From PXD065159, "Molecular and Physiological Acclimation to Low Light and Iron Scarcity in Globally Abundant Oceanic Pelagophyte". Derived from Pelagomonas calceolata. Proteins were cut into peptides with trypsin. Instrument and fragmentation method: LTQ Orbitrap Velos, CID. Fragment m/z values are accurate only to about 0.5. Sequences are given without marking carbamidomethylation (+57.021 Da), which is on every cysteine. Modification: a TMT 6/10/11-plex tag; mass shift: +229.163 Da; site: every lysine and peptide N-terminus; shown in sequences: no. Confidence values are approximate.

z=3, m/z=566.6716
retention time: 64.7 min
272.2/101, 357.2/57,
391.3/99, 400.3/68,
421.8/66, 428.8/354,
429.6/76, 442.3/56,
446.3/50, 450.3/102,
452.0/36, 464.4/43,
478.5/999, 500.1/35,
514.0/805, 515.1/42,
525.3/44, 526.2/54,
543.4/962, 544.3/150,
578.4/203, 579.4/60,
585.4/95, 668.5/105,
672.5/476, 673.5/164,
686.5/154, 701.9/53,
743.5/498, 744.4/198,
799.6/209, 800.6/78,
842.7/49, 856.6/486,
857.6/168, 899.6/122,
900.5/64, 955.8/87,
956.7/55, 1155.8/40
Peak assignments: y4 (446.3), y5 +P (543.4), y5^2+ (272.2), y6 +E (672.5), y7 +A (743.5), y8 +V (842.7), y8^2+ (421.8), y9 +G (899.6), y9^2+ (450.3), b3 +ILE (585.4), b4 +T (686.5), b5 +I (799.6), b5^2+ (400.3), b6 +G (856.6), b6^2+ (428.8), b7 +V (955.8), b7^2+ (478.5), b8^2+ +A (514.0), b9 +E (1155.8), b9^2+ (578.4), y5-H2O (525.3), b4-H2O (668.5), y5 iso1 (544.3), y6 iso1 (673.5), y7 iso1 (744.4), b5 iso1 (800.6), b6 iso1 (857.6), y9 iso1 (900.5), b7 iso1 (956.7)
Candidates, best first:
* ILETIGVAEPGTLR - 0.99
Elemental formula: C73[13C]4H133N18[15N]O23 | Intensity explained: 92% | Cleavages seen: 8 of 13 | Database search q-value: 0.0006 | Source protein: Methyltransferase (PECAL_1P09200, A0A8J2WQ70) | Residues: 388-401 | Species: Pelagomonas calceolata